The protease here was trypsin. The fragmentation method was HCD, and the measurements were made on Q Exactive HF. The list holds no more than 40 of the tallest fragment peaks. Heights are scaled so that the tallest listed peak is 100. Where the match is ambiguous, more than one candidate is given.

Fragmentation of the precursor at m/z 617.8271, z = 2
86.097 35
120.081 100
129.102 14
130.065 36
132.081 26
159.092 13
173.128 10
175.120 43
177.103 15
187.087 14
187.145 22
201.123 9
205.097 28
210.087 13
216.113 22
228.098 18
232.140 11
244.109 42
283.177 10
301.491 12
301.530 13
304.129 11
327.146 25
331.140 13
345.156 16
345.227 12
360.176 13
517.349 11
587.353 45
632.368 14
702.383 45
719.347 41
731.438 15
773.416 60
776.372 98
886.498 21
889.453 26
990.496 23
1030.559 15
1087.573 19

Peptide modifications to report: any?
None to report.

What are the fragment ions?
175.120 y1 | 345.227 y3 | 587.353 y5 | 702.383 y6 | 773.416 y7 | 886.498 y8 | 1030.559 y10 | 1087.573 y11 | 205.097 b2 | 187.087 b2-H2O | 244.109 b3-H2O | 331.140 b4-H2O | 177.103 a2 | 173.128 SL-CO internal | 201.123 SL internal | 86.097 imm L/I | 120.081 imm F

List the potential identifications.
FGGSLADLEAVR (0.99)
Another precursor seems to contribute: GWTLGPNFEGR, charge 2, m/z 617.31; its peaks: 232.140 y2 | 345.156 b3 | 719.347 y6 | 776.372 y7 | 889.453 y8